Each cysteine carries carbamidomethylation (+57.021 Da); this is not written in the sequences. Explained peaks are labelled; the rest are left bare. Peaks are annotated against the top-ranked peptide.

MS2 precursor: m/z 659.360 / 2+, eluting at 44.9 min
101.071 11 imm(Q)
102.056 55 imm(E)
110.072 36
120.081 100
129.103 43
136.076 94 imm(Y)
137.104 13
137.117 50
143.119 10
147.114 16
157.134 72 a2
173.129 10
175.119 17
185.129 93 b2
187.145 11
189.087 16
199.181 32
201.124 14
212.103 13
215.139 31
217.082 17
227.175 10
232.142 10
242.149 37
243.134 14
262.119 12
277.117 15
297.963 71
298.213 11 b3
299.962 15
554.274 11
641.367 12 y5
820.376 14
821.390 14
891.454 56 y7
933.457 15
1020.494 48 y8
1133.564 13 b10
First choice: ALIESYQNLTR(+10.01)
How sure: near certain
Modifications: a heavy SILAC label on R11
Chemical formula: C51[13C]6H94N12[15N]4O19
Measured neutral mass: 1316.705 Da
Order taken from the database: A1-L2, S5-Y6, Q7-T10

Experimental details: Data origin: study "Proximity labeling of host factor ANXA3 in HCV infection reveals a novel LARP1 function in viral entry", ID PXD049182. enzyme=trypsin. Acquisition details: instrument Q Exactive, fragmentation HCD.